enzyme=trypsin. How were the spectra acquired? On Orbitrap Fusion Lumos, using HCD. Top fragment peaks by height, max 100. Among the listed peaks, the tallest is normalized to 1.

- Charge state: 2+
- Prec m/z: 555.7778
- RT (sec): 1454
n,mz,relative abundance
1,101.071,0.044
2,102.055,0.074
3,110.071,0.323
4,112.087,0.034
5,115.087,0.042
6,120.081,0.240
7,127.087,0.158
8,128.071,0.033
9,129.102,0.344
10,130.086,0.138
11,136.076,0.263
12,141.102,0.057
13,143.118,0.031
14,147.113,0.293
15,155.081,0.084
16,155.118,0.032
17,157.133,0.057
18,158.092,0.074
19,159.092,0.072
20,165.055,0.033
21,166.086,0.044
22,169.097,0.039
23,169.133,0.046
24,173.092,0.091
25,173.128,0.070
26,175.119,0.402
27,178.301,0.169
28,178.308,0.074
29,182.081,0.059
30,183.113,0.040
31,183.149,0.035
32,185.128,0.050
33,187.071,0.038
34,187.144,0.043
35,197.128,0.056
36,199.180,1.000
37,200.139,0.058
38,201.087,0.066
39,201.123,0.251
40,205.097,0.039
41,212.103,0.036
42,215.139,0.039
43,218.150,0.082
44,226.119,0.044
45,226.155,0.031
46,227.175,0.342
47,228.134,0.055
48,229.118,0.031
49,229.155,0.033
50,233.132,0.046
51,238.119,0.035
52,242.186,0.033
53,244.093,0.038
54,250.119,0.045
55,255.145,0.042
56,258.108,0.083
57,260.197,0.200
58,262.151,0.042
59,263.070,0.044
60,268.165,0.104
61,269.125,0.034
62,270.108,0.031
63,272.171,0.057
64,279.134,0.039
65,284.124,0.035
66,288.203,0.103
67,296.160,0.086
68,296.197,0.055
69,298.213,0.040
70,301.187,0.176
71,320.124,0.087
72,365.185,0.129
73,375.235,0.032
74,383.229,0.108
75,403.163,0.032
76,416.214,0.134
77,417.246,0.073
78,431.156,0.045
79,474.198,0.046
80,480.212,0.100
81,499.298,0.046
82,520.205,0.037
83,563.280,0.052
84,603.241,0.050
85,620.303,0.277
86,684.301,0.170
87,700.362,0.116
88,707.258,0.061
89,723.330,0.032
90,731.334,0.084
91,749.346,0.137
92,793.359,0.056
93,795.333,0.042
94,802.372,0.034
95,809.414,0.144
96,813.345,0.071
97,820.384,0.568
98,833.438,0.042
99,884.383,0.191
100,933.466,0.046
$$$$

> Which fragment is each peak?
y_1 +K (147.113), y_2 +A (218.150), y_3 +M(ox) (365.185), y_4 +D (480.212), y_6 +GF (684.301), y_7 +E (813.345), y_8 +A (884.383), b_2 +LI (227.175), b_3 +A (298.213), y_1-H2O (129.102), y_1-NH3 (130.086), y_2-H2O (200.139), y_2-NH3 (201.123), y_3-CH4SO (301.187), y_4-CH4SO (416.214), y_5-CH4SO (563.280), y_6-CH4SO (620.303), y_7-CH4SO (749.346), y_7-H2O (795.333), y_8-CH4SO (820.384), y_9-CH4SO (933.466), a_2 (199.180), int. AEG (258.108), int. GFD (320.124), Imm-E (102.055), Imm-F (120.081)

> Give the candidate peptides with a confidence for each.
LIAEGFDM(ox)AK
Match probability: 99%
Other candidates: none

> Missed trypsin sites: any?
Count: 0.

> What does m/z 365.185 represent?
The m/z 365.185 peak is y_3, meaning the last 3 residues (MAK), charge 1+.

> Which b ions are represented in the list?
b2 and b3.

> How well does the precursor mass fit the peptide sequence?
The computed m/z is 555.7786; the error is therefore -1.5 ppm.